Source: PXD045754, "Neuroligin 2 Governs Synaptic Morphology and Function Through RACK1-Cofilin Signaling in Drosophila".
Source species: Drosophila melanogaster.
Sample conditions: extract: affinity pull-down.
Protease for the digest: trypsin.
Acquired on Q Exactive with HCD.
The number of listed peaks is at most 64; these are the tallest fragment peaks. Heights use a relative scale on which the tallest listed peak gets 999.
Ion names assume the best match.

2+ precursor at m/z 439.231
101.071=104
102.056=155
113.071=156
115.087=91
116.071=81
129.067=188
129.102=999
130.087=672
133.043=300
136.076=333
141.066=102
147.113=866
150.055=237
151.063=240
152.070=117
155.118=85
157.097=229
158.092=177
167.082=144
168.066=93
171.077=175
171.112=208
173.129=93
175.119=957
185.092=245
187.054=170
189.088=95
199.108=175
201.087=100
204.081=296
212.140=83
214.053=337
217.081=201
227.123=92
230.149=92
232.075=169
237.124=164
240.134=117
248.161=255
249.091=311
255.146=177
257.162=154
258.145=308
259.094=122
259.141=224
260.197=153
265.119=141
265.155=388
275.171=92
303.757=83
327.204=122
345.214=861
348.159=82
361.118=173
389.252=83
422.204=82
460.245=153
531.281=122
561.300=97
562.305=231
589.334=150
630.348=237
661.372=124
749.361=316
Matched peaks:
ion	m/z
y1+	175.12
y3+	389.25
y5+	589.33
y6+	749.36
y1-NH3+	158.09
imm(E)	102.06
imm(C(cam))	133.04
Peptide candidates:
#1 KC(+57.02)AETLR	90%
Monoisotopic mass: 876.4487 Da